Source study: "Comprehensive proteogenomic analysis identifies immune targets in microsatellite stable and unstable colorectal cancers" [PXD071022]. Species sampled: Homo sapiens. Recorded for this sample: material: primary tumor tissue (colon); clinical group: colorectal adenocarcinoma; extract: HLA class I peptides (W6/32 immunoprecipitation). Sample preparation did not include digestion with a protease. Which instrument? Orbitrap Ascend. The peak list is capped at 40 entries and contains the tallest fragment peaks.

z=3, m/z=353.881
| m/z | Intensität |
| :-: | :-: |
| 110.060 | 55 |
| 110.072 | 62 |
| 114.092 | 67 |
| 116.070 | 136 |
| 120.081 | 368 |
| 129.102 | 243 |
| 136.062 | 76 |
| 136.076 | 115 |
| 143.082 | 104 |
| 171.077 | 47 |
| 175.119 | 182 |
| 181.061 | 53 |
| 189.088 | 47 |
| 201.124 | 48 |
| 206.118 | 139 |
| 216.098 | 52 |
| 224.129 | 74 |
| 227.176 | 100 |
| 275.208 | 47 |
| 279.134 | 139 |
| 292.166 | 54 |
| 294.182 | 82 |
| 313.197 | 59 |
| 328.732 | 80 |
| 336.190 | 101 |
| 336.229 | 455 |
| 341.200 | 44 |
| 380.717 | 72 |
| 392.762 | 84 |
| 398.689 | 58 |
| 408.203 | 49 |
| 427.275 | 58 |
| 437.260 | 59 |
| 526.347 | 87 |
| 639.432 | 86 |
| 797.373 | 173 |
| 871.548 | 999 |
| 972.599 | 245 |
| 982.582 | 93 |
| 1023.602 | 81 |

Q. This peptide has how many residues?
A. Number of residues: 9.

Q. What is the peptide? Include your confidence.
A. STSQLVLRR
Conf.: 99%
Alternative assignments: none

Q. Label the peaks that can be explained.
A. b2-H2O 171.077 | y1 175.119 | b2 189.088 | y5(2+) 328.732 | y6(2+) 392.762 | y3-NH3 427.275 | y4-NH3 526.347 | y5-NH3 639.432 | y7 871.548 | y8 972.599

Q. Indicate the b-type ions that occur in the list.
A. b2.

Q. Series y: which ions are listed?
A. y1, y5, y6, y7 and y8.